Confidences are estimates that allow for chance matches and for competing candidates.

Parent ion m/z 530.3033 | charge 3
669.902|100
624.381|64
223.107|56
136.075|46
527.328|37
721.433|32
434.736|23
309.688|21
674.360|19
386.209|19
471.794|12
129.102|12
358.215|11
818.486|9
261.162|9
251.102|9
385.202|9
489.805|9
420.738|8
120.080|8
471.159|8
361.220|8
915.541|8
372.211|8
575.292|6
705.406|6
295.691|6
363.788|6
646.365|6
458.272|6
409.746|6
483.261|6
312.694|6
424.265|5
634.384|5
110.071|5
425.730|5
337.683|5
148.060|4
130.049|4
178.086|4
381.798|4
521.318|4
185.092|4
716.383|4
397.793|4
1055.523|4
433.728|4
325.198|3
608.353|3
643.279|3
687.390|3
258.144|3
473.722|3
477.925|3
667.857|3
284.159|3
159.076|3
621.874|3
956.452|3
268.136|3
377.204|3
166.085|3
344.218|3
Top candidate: SYPARVPPPPPIARA (99%)
Modifications: none | Monoisotopic mass: 1587.8885 Da | Mass error: -0.3 ppm | Share of listed intensity explained: 69% | Cleavages seen: 7 of 14 | Organism: Homo sapiens | Observed mass: 1587.888 Da | Residues the ladder does not order: S1-Y2, P3-R5, P11-A15
Explained peaks:
669.902|100 [y13++]
624.381|64 [y6+]
223.107|56 [a2+]
136.075|46 [immonium Y]
527.328|37 [y5+]
721.433|32 [y7+]
434.736|23 [b8++]
309.688|21 [unassigned]
674.360|19 [b6+]
386.209|19 [b7++]
471.794|12 [unassigned]
129.102|12 [unassigned]
358.215|11 [unassigned]
818.486|9 [y8+]
261.162|9 [unassigned]
251.102|9 [b2+]
385.202|9 [unassigned]
489.805|9 [unassigned]
420.738|8 [unassigned]
120.080|8 [unassigned]
471.159|8 [unassigned]
361.220|8 [y7++]
915.541|8 [y9+]
372.211|8 [unassigned]
575.292|6 [b5+]
705.406|6 [unassigned]
295.691|6 [unassigned]
363.788|6 [unassigned]
646.365|6 [a6+]
458.272|6 [y9++]
409.746|6 [y8++]
483.261|6 [b9++]
312.694|6 [y6++]
424.265|5 [internal PARV]
634.384|5 [unassigned]
110.071|5 [unassigned]
425.730|5 [b8-H2O++]
337.683|5 [b6++]
148.060|4 [unassigned]
130.049|4 [unassigned]
178.086|4 [unassigned]
381.798|4 [unassigned]
521.318|4 [internal PARVP]
185.092|4 [unassigned]
716.383|4 [unassigned]
397.793|4 [unassigned]
1055.523|4 [unassigned]
433.728|4 [unassigned]
325.198|3 [internal PAR]
608.353|3 [unassigned]
643.279|3 [unassigned]
687.390|3 [unassigned]
258.144|3 [unassigned]
473.722|3 [unassigned]
477.925|3 [unassigned]
667.857|3 [unassigned]
284.159|3 [unassigned]
159.076|3 [unassigned]
621.874|3 [unassigned]
956.452|3 [unassigned]
268.136|3 [unassigned]
377.204|3 [b7-H2O++]
166.085|3 [unassigned]
344.218|3 [unassigned]

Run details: The sample material stems from Homo sapiens. HLA ligandomics of clear cell renal cell carcinoma tumors, paired non-tumor kidney tissue and benign tissues was used to find tumor-exclusive HLA-presented peptides. These were intersected with ccRCC-enriched pathway genes from transcriptomics to propose immunotherapy targets. Experimental condition: material: tumor tissue; clinical group: clear cell renal cell carcinoma; extract: HLA class II peptides (Tü39 and L243 immunoprecipitation). Note that the peptides were measured with no protease digestion. Fragment spectra were generated by HCD and measured on LTQ Orbitrap.